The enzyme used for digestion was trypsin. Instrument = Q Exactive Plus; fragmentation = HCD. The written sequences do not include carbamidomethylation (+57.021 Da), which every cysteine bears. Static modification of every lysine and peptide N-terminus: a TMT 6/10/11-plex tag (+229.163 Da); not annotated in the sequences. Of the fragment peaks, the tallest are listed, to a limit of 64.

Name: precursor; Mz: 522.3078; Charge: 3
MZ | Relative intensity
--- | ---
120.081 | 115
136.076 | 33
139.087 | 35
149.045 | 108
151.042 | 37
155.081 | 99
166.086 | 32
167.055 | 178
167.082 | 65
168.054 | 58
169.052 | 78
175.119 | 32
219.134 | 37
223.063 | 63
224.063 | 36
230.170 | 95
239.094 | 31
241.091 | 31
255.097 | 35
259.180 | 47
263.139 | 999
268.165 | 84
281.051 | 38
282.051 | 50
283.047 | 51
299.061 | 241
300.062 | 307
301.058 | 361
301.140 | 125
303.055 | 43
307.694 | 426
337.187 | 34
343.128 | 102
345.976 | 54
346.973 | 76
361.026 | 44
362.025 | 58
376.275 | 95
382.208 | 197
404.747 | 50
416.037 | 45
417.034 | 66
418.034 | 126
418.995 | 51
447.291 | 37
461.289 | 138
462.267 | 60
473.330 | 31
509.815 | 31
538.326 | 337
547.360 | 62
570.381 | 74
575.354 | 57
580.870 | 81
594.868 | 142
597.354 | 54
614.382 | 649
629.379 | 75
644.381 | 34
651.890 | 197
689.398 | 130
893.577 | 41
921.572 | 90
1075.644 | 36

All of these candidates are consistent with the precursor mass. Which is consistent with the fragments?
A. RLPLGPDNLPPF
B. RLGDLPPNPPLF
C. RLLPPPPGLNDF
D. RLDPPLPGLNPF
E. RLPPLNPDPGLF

D; RLDPPLPGLNPF.

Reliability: near certain, 99%
What each peak is: immonium F 120.081; int. PG 155.081; y1 166.086; cleaved tag 230.170; y2 263.139; int. LPG 268.165; b3++ 307.694; int. PGLN 382.208; b5++ 404.747; b6++ 461.289; int. PPLPG 462.267; b7++ 509.815; b8++ 538.326; int. PPLPGL 575.354; b9++ 594.868; b3-NH3 597.354; b3 614.382; b10++ 651.890; a6 893.577; b6 921.572; b8 1075.644